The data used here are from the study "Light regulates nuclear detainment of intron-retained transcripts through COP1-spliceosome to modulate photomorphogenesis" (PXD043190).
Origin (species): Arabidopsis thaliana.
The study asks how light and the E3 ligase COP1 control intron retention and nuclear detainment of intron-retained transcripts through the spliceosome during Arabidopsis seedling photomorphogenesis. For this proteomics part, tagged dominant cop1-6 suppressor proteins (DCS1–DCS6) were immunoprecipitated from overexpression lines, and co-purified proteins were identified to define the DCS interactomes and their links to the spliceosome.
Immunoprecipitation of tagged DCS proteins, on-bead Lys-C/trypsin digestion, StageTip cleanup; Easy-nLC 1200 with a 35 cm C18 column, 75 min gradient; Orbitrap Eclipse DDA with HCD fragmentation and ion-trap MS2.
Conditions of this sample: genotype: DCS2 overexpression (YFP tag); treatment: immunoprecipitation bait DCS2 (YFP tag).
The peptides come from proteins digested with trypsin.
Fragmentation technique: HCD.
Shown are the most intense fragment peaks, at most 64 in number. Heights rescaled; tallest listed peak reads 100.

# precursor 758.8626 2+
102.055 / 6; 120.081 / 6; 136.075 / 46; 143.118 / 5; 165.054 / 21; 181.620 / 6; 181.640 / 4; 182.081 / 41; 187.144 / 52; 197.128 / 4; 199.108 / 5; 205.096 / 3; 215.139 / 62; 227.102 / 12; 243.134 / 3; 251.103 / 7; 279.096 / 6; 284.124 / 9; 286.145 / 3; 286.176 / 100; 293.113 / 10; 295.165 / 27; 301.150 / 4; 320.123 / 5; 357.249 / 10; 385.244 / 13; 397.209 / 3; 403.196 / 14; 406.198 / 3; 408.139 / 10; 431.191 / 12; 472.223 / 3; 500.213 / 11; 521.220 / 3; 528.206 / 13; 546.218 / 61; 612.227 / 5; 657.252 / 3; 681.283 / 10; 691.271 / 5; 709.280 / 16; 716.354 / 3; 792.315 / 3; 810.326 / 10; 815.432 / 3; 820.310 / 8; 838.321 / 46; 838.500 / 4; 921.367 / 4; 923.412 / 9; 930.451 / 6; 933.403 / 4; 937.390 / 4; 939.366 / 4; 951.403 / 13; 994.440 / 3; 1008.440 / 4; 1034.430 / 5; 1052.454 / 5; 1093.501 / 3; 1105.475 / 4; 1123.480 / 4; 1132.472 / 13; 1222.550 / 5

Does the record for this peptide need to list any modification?
Nope.

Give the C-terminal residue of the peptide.
Y, tyrosine.

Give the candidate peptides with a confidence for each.
TIAVPEGFDYELY (confidence 0.99)

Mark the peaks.
imm(E) 102.055 | imm(F) 120.081 | imm(Y) 136.075 | y1 182.081 | a2 187.144 | b2-H2O 197.128 | PE-CO internal 199.108 | GF internal 205.096 | b2 215.139 | PE internal 227.102 | EL internal 243.134 | DY-CO internal 251.103 | DY internal 279.096 | PEG internal 284.124 | b3 286.176 | YE internal 293.113 | y2 295.165 | GFD internal 320.123 | a4 357.249 | b4 385.244 | AVPE internal 397.209 | y3-H2O 406.198 | DYE internal 408.139 | PEGF internal 431.191 | DYEL internal 521.220 | PEGFD internal 546.218 | PEGFDY internal 709.280 | b8 815.432 | b9 930.451 | b10 1093.501 | y9 1132.472 | b11 1222.550

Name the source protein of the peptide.
UDP-arabinopyranose mutase 1 (RGP1, Q9SRT9), residues 58 to 70.

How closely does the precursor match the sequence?
Calculated m/z 758.8639 implies an error of -1.8 ppm.

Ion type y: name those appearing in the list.
y1, y2 and y9.